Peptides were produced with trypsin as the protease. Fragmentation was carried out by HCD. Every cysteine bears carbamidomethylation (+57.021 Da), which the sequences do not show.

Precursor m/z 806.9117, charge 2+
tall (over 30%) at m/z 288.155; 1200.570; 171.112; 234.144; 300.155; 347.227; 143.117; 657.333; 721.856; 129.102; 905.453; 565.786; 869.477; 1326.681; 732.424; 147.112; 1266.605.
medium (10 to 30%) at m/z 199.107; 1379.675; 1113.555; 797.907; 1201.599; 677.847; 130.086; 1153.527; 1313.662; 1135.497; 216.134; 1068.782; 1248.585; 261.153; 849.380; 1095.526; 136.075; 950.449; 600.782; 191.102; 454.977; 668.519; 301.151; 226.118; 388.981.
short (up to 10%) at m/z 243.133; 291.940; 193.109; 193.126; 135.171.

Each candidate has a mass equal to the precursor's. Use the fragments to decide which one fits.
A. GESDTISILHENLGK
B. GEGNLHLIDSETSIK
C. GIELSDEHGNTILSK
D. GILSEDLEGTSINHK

C (GIELSDEHGNTILSK). The number of matched b and y ions is 1 for A, 3 for B, 14 for C and 4 for D.

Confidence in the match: high, 99%
Ions assigned: 147.112 [y1]; 234.144 [y2]; 347.227 [y3]; 732.424 [y7]; 869.477 [y8]; 1113.555 [y10]; 1200.570 [y11]; 1313.662 [y12]; 657.333 [y12(2+)]; 721.856 [y13(2+)]; 171.112 [b2]; 300.155 [b3]; 1266.605 [b12]; 1379.675 [b13]; 129.102 [y1-H2O]; 130.086 [y1-NH3]; 216.134 [y2-H2O]; 1095.526 [y10-H2O]; 1135.497 [b11-H2O]; 1248.585 [b12-H2O]; 143.117 [a2]; 797.907 [parent-H2O(2+)]; 243.133 [int IE]